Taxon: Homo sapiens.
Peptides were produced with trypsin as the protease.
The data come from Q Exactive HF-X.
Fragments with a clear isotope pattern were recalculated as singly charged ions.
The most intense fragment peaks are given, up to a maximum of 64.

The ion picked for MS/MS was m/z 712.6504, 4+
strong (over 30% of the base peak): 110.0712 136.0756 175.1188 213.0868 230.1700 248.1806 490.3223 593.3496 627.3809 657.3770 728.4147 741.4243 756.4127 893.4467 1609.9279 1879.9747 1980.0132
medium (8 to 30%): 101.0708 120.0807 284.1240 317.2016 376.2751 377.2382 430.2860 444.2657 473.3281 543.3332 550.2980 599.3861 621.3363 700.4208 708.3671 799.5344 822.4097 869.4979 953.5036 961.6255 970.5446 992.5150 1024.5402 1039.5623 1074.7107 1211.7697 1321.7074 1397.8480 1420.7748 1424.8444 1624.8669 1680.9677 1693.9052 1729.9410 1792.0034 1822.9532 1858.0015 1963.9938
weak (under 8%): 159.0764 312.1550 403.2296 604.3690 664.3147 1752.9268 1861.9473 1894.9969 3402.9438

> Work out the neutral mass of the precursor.
Applying (m/z − 1.00728) × 4 yields 2846.572 Da.

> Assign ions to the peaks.
  376.2751 y1+
  473.3281 y2+
  604.3690 y3+
  961.6255 y4+
  1074.7107 y5+
  1211.7697 y6+
  1397.8480 y7+
  1609.9279 y9+
  1680.9677 y10+
  444.2657 b2+
  543.3332 b3+
  657.3770 b4+
  728.4147 b5+
  1039.5623 b8+
  1792.0034 y11-NH3+
  700.4208 a5+
  284.1240 internal APD
  312.1550 internal PDV
  101.0708 Imm-Q
  110.0712 Imm-H
  230.1700 intact tag

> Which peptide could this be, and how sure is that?
(+229.16)-VDVNAPDVQAPDWHLK(+229.16)MPK(+229.16)
Confidence: 0.99
Competing matches: none found

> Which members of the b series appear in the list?
b2, b3, b4, b5 and b8.

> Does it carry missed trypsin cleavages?
1 altogether: after K16.

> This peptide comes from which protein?
Neuroblast differentiation-associated protein AHNAK (AHNAK, Q09666), residues 2494 to 2512.